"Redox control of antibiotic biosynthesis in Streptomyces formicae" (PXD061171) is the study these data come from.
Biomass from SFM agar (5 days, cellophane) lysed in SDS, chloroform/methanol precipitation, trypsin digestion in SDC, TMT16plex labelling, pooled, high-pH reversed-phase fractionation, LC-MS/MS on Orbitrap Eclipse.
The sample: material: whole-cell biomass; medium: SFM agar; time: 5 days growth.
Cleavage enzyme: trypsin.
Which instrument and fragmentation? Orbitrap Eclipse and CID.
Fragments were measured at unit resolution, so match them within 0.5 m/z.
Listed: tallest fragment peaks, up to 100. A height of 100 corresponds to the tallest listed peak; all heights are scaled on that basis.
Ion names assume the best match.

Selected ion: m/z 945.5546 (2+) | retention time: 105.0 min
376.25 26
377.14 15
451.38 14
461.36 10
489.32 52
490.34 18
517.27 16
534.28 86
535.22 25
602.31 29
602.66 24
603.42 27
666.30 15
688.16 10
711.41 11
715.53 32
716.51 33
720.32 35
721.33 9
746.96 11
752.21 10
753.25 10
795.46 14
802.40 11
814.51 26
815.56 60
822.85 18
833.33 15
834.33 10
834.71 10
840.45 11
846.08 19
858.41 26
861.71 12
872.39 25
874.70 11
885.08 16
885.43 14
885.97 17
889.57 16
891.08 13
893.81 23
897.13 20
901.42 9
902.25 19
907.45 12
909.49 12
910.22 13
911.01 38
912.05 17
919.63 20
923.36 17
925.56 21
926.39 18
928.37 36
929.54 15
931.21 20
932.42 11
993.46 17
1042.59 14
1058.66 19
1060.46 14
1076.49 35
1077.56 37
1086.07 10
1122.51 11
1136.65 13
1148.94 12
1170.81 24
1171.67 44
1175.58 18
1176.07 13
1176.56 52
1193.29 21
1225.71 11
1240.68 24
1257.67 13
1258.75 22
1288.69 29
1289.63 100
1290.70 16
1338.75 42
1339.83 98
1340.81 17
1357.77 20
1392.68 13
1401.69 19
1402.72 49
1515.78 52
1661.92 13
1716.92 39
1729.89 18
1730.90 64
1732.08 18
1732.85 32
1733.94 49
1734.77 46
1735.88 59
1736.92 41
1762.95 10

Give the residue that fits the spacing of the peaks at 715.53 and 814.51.
The gap comes to 98.98. The residue that fits is valine (V), residue mass 99.07.

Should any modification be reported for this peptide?
Yes - a TMTpro tag on the N-terminus.

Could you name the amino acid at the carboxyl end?
Arginine, symbol R.

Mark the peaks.
376.25: b(1); 461.36: a(2); 489.32: b(2); 490.34: b(2) isotope; 534.28: y(4); 535.22: y(4) isotope; 602.31: b(3); 715.53: b(4); 720.32: y(6); 721.33: y(6) isotope; 814.51: b(5); 833.33: y(7); 834.33: y(7) isotope; 925.56: b(6)-H2O; 1076.49: y(9); 1170.81: b(8); 1175.58: y(10); 1240.68: b(9)-NH3; 1257.67: b(9); 1288.69: y(11); 1339.83: b(10)-NH3; 1340.81: b(10)-NH3 isotope; 1401.69: y(12)

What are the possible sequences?
[TMTpro]-ALILVENLSVPFDR (99%)

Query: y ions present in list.
y4, y6, y7, y9, y10, y11 and y12.

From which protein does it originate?
D-inositol 3-phosphate glycosyltransferase (KY5_0165c, A0A291Q0Y9), residues 15 to 28.

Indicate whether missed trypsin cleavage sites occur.
Missed cleavages: none.

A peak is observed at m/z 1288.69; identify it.
m/z 1288.69 is assigned as y(11), that is, the last 11 residues (LVENLSVPFDR), charge 1+.